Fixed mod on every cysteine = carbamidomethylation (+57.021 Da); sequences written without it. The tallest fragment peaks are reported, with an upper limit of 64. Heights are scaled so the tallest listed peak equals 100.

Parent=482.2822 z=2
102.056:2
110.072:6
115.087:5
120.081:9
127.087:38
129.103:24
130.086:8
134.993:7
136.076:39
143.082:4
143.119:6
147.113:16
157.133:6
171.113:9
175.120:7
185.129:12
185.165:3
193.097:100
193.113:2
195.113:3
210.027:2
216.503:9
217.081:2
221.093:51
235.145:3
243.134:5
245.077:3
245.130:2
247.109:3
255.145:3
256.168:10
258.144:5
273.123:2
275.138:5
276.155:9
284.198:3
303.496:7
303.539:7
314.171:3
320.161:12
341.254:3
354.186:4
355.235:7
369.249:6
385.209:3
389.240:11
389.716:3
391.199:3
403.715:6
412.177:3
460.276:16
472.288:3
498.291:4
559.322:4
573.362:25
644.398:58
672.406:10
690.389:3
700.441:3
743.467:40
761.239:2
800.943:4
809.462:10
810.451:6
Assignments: 147.113 y1 | 276.155 y2 | 389.240 y3 | 460.276 y4 | 573.362 y5 | 644.398 y6 | 743.467 y7 | 221.093 b2 | 320.161 b3 | 391.199 b4 | 129.103 y1-18 | 130.086 y1-17 | 258.144 y2-18 | 193.097 a2 | 143.119 internal VA-28 | 157.133 internal AL-28 | 171.113 internal VA | 185.129 internal AL | 243.134 internal LE | 256.168 internal ALA | 284.198 internal VAL | 314.171 internal ALE | 355.235 internal VALA | 369.249 internal ALAL | 102.056 imm E | 136.076 imm Y
Shortlist:
1) GYVALALEK, 99%
Calculated monoisotopic mass: 962.5437 Da
Explained intensity: 71%
Bonds covered: 7 of 8

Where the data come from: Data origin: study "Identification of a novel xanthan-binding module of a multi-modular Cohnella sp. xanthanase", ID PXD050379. The sample originates from Cohnella sp. A xanthan-degrading Cohnella sp. isolate from spoiled food thickener was grown on LB, glucose mineral medium or xanthan mineral medium. Culture supernatant secretomes (three biological replicates per medium) were compared by label-free proteomics to find xanthan-induced enzymes, leading to the xanthanase CspXan9 and its novel CBM66 xanthan-binding module. The sample: strain: 56 VKM B-36720; genome: JAZDQE000000000; material: culture supernatant (secretome); extract: in-gel tryptic digest. Digestion protease: trypsin. These are HCD spectra acquired on Q Exactive HF.